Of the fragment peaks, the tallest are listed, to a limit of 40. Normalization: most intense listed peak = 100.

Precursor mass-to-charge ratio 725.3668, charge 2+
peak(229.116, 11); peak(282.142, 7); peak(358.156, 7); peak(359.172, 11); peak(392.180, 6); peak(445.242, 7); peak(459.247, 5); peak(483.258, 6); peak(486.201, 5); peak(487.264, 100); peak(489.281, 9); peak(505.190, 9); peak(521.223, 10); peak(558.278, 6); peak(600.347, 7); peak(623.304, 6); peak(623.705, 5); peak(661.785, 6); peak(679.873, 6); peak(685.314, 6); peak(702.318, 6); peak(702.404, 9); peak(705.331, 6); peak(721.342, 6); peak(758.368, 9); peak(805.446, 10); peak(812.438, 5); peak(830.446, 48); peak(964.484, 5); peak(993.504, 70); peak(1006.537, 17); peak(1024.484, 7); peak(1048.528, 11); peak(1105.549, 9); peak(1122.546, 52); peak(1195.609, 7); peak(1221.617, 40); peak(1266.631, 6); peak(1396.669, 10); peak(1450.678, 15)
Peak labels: 487.264: y4; 600.347: y5 +L; 830.446: y7 +ET; 993.504: y8 +Y; 1122.546: y9 +E; 1221.617: y10 +V; 229.116: b2 +VE; 812.438: y7-H2O; 392.180: VEY internal; 521.223: EVEY internal
Proposed peptide: VEVEYETLPGWK
P(correct): 0.99
Elemental formula: C68H100N14O21 | Calculated mass: 1448.7187 Da | Precursor error: +0.2 ppm | Share of listed intensity explained: 60% | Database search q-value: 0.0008 | Protein: Adenylosuccinate synthetase isozyme 1 (ADSS1, Q8N142) | Organism: Homo sapiens | Observed mass: 1448.719 Da

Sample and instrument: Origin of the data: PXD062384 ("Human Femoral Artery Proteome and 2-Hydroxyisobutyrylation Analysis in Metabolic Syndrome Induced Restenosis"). The sample is from Homo sapiens. Enzymatic digestion was performed using trypsin. Instrument | timsTOF Pro. Fragment peaks have been charge-reduced to 1+ wherever their charge could be determined.